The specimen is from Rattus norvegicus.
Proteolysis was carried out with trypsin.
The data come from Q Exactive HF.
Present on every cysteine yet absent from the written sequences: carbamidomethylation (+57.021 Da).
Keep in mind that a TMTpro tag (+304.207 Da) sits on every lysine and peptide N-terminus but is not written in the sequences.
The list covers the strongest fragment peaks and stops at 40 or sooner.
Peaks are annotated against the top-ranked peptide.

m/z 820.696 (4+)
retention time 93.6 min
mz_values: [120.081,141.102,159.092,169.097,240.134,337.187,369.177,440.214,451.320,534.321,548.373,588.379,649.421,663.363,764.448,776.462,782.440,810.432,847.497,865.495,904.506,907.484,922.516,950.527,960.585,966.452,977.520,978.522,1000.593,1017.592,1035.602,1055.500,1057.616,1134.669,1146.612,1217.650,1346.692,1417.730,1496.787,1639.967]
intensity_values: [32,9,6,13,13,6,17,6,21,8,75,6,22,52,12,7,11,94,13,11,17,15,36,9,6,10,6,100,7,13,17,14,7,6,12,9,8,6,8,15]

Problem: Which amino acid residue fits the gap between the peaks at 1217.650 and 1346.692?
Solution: Gap of 129.042 observed, consistent with residue mass 129.043 for glutamate (E).

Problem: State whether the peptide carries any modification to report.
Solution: Nope.

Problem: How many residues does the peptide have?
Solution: Its length is 27 residues.

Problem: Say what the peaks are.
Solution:
451.320,y1 +K
548.373,y2 +P
649.421,y3 +T
764.448,y4 +D
865.495,y5 +T
922.516,y6 +G
1035.602,y7 +L
1134.669,y8 +V
534.321,b2 +TQ
663.363,b3 +E
810.432,b4 +F
907.484,b5 +P
978.522,b6 +A
1146.612,b8 +PA
1217.650,b9 +A
1346.692,b10 +E
1417.730,b11 +A
904.506,y6-H2O
1017.592,y7-H2O
782.440,a4
950.527,a6
141.102,int(PA-CO)
169.097,int(PA)
240.134,int(APA)
337.187,int(PAPA)
369.177,int(PAAE)
440.214,int(PAAEA)
120.081,imm F

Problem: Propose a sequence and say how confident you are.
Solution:
- TQEFPAPAAEAGAETSVALVLGTDTPK - firm

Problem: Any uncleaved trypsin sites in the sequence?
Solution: Zero missed sites.

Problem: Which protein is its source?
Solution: TBC1 domain family, member 10b (Predicted) (Tbc1d10b, A6I9M3), residues 95 to 121.

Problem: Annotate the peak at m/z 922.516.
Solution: m/z 922.516 is y6: the last 6 residues (GTDTPK), charge 1+.